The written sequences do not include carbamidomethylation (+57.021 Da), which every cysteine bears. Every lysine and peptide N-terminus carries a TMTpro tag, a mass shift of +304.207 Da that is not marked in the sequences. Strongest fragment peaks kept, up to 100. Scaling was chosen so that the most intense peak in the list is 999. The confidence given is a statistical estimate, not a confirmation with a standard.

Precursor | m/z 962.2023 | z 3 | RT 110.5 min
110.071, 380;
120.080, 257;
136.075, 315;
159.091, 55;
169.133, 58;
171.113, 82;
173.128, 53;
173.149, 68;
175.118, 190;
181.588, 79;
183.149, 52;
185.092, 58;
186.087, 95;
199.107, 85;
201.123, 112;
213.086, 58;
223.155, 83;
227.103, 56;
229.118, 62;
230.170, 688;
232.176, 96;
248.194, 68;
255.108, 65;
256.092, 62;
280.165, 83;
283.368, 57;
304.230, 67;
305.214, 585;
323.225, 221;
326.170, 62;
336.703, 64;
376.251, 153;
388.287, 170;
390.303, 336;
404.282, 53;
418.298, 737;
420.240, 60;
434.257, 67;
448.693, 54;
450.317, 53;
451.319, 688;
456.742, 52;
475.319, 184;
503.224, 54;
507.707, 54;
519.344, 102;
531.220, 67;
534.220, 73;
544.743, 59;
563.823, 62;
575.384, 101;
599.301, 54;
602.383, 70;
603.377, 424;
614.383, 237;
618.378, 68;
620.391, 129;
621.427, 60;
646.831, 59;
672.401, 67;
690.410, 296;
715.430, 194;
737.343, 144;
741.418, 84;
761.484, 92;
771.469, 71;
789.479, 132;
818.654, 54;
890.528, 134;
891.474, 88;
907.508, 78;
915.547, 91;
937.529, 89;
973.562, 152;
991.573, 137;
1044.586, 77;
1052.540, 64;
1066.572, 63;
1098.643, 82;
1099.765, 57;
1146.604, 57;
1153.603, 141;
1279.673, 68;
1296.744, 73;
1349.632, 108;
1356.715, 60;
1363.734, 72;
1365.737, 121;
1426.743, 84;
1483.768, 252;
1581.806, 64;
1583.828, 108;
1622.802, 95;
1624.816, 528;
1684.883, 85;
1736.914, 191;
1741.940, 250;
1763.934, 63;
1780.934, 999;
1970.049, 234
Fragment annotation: y1 (451.319), y2 (614.383), y3 (715.430), y5 (915.547), y6 (1066.572), y8 (1279.673), y9 (1426.743), y10 (1483.768), y13 (1780.934), b1 (418.298), b2 (475.319), b3 (603.377), b4 (690.410), b5 (789.479), b6 (890.528), b7 (991.573), b16 (1970.049), b4-H2O (672.401), b5-H2O (771.469), b7-H2O (973.562), a1 (390.303), a3 (575.384), a5 (761.484), int(PT-CO) (171.113), int(VT-CO) (173.128), int(GQ) (186.087), int(PT) (199.107), int(VT) (201.123), imm. F (120.080), imm. Y (136.075), intact tag (305.214)
Proposed peptide: LGQSVTTIPTVGFNVETVTYK + a sodium ion in place of a proton (+21.982 Da) (site open) [high]
Protein match: ADP-ribosylation factor 6 (Arf6, P62331); Residues: 35-55; Species: Mus musculus; Neutral mass: 2883.585 Da

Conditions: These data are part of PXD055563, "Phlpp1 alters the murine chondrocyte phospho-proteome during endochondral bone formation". This one is from Mus musculus. Conditions of this sample: material: chondrocytes; extract: total protein (unenriched); fraction: 03. Digestion enzyme: trypsin. Instrument: Orbitrap Fusion Lumos.